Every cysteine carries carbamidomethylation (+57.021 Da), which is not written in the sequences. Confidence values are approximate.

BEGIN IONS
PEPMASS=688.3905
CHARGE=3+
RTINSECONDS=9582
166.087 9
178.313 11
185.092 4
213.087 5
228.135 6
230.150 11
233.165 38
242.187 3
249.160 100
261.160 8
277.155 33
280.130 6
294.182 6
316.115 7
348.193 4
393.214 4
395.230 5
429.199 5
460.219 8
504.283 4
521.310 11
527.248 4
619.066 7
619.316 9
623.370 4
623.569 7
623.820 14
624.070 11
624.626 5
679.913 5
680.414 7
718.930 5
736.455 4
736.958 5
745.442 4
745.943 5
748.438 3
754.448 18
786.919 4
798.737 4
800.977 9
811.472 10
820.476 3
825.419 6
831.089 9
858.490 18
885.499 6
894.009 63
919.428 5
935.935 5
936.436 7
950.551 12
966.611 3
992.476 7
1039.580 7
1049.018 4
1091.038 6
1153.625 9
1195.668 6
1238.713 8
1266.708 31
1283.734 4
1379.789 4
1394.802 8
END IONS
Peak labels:
  166.087 y1
  228.135 internal-LN
  242.187 internal-IK
  249.160 a2
  261.160 y4(2+)
  277.155 b2
  280.130 y2
  316.115 internal-ADE
  348.193 b3
  393.214 y3
  429.199 internal-LADE
  504.283 y4-NH3
  521.310 y4
  623.370 y10(2+)
  679.913 y11(2+)
  680.414 y11(2+) 13C
  736.455 y12(2+)
  736.958 y12(2+) 13C
  748.438 y6
  800.977 y13(2+)
  858.490 y14(2+)
  885.499 y15-NH3(2+)
  894.009 y15(2+)
  950.551 y16(2+)
Interpretation: YLADEIIIRDLNIKINF (0.99)
Modifications: none; Error: +1.6 ppm; Explained intensity: 51%; Bond coverage: 12 of 16; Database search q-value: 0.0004; Protein: Uromodulin (UMOD, P07911); Residues: 407-423; Observed mass: 2062.150 Da; Stretches of unproven order: I8-L11, N12-I13

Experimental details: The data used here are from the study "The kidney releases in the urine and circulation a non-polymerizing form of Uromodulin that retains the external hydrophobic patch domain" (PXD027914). The material is from Homo sapiens. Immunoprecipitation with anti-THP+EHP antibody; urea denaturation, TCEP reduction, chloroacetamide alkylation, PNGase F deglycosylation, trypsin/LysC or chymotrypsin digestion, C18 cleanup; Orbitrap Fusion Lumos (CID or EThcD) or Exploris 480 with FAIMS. Peptides were produced with chymotrypsin as the protease. Ion dissociation was performed by HCD.